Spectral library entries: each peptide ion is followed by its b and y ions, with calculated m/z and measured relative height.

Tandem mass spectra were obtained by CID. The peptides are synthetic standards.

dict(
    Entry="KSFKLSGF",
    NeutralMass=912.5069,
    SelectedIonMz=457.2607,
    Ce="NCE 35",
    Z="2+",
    peak_list=[
    (166.09,8,"y1"),
    (216.13,2,"b2"),
    (223.11,6,"y2"),
    (310.14,6,"y3"),
    (346.21,3,"b6++"),
    (363.20,4,"b3"),
    (374.72,6,"b7++"),
    (423.22,4,"y4"),
    (491.30,5,"b4"),
    (551.32,8,"y5"),
    (604.38,6,"b5"),
    (691.41,4,"b6"),
    (698.39,26,"y6"),
    (748.44,4,"b7"),
    (785.42,100,"y7")
]
)

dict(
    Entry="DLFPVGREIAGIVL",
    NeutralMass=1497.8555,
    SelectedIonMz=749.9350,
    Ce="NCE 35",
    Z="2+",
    peak_list=[
    (231.17,5,"y2"),
    (376.19,9,"b3"),
    (401.28,2,"y4"),
    (472.31,3,"y5"),
    (562.35,18,"y11++"),
    (572.31,2,"b5"),
    (578.31,11,"b11++"),
    (585.40,2,"y6"),
    (629.33,5,"b6"),
    (634.85,82,"b12++"),
    (635.88,22,"y12++"),
    (684.39,100,"b13++"),
    (692.42,2,"y13++"),
    (714.44,1,"y7"),
    (927.56,2,"y9"),
    (1027.56,8,"b9"),
    (1098.59,9,"b10"),
    (1123.68,8,"y11"),
    (1155.62,10,"b11"),
    (1268.70,23,"b12"),
    (1270.75,6,"y12")
]
)

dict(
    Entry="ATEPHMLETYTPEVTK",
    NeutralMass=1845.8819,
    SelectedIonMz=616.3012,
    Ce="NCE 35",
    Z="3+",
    peak_list=[
    (248.16,3,"y2"),
    (287.17,8,"y5++"),
    (302.13,1,"b3"),
    (337.69,8,"y6++"),
    (347.23,3,"y3"),
    (390.69,3,"b7++"),
    (419.22,5,"y7++"),
    (455.21,12,"b8++"),
    (469.75,16,"y8++"),
    (476.27,3,"y4"),
    (505.73,16,"b9++"),
    (534.27,4,"y9++"),
    (536.25,4,"b5"),
    (573.32,100,"y5"),
    (587.27,41,"b10++"),
    (637.79,28,"b11++"),
    (656.33,5,"y11++"),
    (667.29,3,"b6"),
    (674.37,74,"y6"),
    (686.32,1,"b12++"),
    (724.86,4,"y12++"),
    (773.38,34,"y13++"),
    (780.37,7,"b7"),
    (800.37,5,"b14++"),
    (837.44,46,"y7"),
    (850.90,7,"b15++"),
    (888.43,4,"y15++"),
    (909.41,24,"b8"),
    (938.48,15,"y8"),
    (1010.46,12,"b9"),
    (1067.53,4,"y9"),
    (1173.52,4,"b10"),
    (1274.57,3,"b11")
]
)

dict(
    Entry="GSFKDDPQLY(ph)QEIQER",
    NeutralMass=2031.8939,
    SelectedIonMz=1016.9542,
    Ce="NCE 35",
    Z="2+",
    peak_list=[
    (420.22,2,"b4"),
    (432.22,6,"y3"),
    (438.20,1,"b8++"),
    (535.25,6,"b5"),
    (545.30,5,"y4"),
    (616.26,1,"b10++"),
    (650.28,50,"b6"),
    (674.35,5,"y5"),
    (692.32,4,"y10++"),
    (747.33,1,"b7"),
    (802.41,9,"y6"),
    (871.39,11,"y13++"),
    (875.39,3,"b8"),
    (944.93,12,"y14++"),
    (988.47,7,"b9"),
    (1045.44,11,"y7"),
    (1158.52,9,"y8"),
    (1231.50,5,"b10"),
    (1286.58,6,"y9"),
    (1359.56,2,"b11"),
    (1383.63,100,"y10"),
    (1488.60,3,"b12"),
    (1498.66,11,"y11"),
    (1601.69,6,"b13"),
    (1613.68,9,"y12"),
    (1858.79,2,"b15")
]
)

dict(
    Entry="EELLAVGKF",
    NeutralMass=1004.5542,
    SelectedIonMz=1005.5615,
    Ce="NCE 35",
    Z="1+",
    peak_list=[
    (294.18,6,"y2"),
    (351.20,24,"y3"),
    (372.18,23,"b3"),
    (450.27,57,"y4"),
    (485.26,13,"b4"),
    (521.31,58,"y5"),
    (556.30,70,"b5"),
    (634.39,26,"y6"),
    (655.37,100,"b6"),
    (712.39,38,"b7"),
    (747.48,56,"y7"),
    (840.48,45,"b8"),
    (876.52,18,"y8")
]
)

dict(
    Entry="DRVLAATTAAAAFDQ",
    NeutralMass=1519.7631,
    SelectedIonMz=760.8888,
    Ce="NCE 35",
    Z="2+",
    peak_list=[
    (262.10,24,"y2"),
    (272.14,2,"b2"),
    (371.20,4,"b3"),
    (409.17,38,"y3"),
    (450.25,2,"b9++"),
    (480.21,41,"y4"),
    (484.29,17,"b4"),
    (485.77,5,"b10++"),
    (521.29,11,"b11++"),
    (551.25,40,"y5"),
    (555.32,22,"b5"),
    (556.81,20,"b12++"),
    (622.28,44,"y6"),
    (626.36,32,"b6"),
    (630.34,15,"b13++"),
    (687.85,13,"b14++"),
    (693.32,17,"y7"),
    (703.38,1,"y14++"),
    (727.41,24,"b7"),
    (794.37,18,"y8"),
    (828.46,21,"b8"),
    (895.42,25,"y9"),
    (899.49,58,"b9"),
    (966.45,15,"y10"),
    (970.53,75,"b10"),
    (1037.49,13,"y11"),
    (1041.57,100,"b11"),
    (1112.61,93,"b12"),
    (1150.57,4,"y12"),
    (1249.64,2,"y13"),
    (1259.67,50,"b13"),
    (1374.70,25,"b14")
]
)

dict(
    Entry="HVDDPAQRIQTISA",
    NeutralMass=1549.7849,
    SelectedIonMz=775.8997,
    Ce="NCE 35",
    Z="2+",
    peak_list=[
    (237.13,9,"b2"),
    (290.17,3,"y3"),
    (352.16,8,"b3"),
    (382.17,7,"b7++"),
    (394.73,1,"y7++"),
    (458.76,4,"y8++"),
    (460.22,1,"b8++"),
    (467.19,55,"b4"),
    (516.76,3,"b9++"),
    (519.28,4,"y5"),
    (542.81,4,"y10++"),
    (564.24,3,"b5"),
    (580.79,18,"b10++"),
    (600.32,4,"y11++"),
    (631.32,53,"b11++"),
    (632.36,5,"y6"),
    (635.28,7,"b6"),
    (687.86,75,"b12++"),
    (731.38,38,"b13++"),
    (763.34,4,"b7"),
    (788.46,7,"y7"),
    (916.52,4,"y8"),
    (919.44,5,"b8"),
    (987.56,3,"y9"),
    (1032.52,12,"b9"),
    (1084.61,100,"y10"),
    (1160.58,8,"b10"),
    (1199.64,16,"y11"),
    (1314.66,34,"y12"),
    (1413.73,4,"y13")
]
)

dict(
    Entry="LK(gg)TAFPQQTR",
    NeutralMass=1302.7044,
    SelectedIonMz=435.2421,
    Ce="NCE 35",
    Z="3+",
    peak_list=[
    (276.17,2,"y2"),
    (315.17,100,"y5++"),
    (338.19,9,"b5++"),
    (356.23,2,"b2"),
    (386.72,4,"b6++"),
    (388.71,4,"y6++"),
    (404.23,11,"y3"),
    (424.22,2,"y7++"),
    (450.75,4,"b7++"),
    (474.75,4,"y8++"),
    (514.78,2,"b8++"),
    (528.31,4,"b4"),
    (532.28,6,"y4"),
    (595.82,1,"y9++"),
    (629.34,15,"y5"),
    (675.38,35,"b5")
]
)

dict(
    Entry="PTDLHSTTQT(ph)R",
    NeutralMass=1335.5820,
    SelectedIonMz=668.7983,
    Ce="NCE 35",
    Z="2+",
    peak_list=[
    (314.13,2,"b3"),
    (427.22,2,"b4"),
    (512.23,1,"y8++"),
    (564.28,5,"b5"),
    (569.75,1,"y9++"),
    (585.24,4,"y4"),
    (620.27,100,"y10++"),
    (651.31,6,"b6"),
    (773.32,4,"y6"),
    (910.38,3,"y7"),
    (981.46,1,"b9"),
    (1023.46,1,"y8")
]
)

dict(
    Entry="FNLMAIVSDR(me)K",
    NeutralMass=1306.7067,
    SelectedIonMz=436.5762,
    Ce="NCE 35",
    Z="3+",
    peak_list=[
    (159.12,3,"y2++"),
    (216.63,5,"y3++"),
    (260.15,3,"y4++"),
    (262.12,29,"b2"),
    (309.68,3,"y5++"),
    (317.23,11,"y2"),
    (366.22,5,"y6++"),
    (375.20,5,"b3"),
    (401.74,41,"y7++"),
    (432.26,2,"y3"),
    (467.26,39,"y8++"),
    (506.24,2,"b4"),
    (519.29,7,"y4"),
    (523.80,100,"y9++"),
    (577.28,2,"b5"),
    (580.83,54,"y10++"),
    (618.36,4,"y5"),
    (690.36,2,"b6")
]
)